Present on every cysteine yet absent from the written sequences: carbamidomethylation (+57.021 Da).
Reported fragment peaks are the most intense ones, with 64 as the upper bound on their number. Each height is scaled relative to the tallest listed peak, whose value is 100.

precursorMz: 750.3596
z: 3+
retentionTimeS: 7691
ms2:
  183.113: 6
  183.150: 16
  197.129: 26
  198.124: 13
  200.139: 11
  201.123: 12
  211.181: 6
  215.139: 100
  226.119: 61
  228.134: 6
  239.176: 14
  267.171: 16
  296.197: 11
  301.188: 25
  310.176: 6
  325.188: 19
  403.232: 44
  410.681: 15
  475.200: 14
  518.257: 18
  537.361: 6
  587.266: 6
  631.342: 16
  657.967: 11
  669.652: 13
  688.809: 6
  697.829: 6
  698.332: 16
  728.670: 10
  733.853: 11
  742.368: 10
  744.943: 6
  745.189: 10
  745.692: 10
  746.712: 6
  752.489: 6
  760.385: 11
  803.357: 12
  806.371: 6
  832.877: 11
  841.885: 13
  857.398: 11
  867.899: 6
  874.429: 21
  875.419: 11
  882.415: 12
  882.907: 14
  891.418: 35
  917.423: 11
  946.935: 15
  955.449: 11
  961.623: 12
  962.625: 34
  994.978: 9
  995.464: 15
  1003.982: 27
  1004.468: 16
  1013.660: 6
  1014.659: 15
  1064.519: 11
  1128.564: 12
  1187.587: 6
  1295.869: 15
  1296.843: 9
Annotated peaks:
mz,ion
403.232,y_3
518.257,y_4
631.342,y_5
760.385,y_6
874.429,y_7
1187.587,y_10
806.371,y_14^2
841.885,y_15^2
891.418,y_16^2
955.449,y_17^2
1003.982,y_18^2
669.652,y_18^3
742.368,y_6-H2O
857.398,y_7-NH3
832.877,y_15-H2O^2
882.415,y_16-H2O^2
882.907,y_16-NH3^2
946.935,y_17-NH3^2
994.978,y_18-H2O^2
995.464,y_18-NH3^2
215.139,a_2
183.113,internal SL-H2O
198.124,internal PQ-CO
200.139,internal QV-CO
201.123,internal SL
226.119,internal PQ
228.134,internal QV
325.188,internal PQV
First choice: EIPQVAGSLEEALNELDLDR + a calcium ion in place of two protons (+37.947 Da) (site open) (fairly high, 90%)
Observed mass: 2248.057 Da

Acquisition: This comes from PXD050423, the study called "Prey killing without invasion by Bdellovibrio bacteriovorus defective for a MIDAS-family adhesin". Sample conditions: organism: Escherichia coli prey with Bdellovibrio bacteriovorus predator; strain: B. bacteriovorus HD100 Δbd0875 on E. coli S17-1; material: empty bdelloplasts enriched by Percoll gradient; genotype: predator deletion of bd0875 (MIDAS adhesin). Proteolysis: trypsin. Which instrument and fragmentation? Q Exactive and HCD.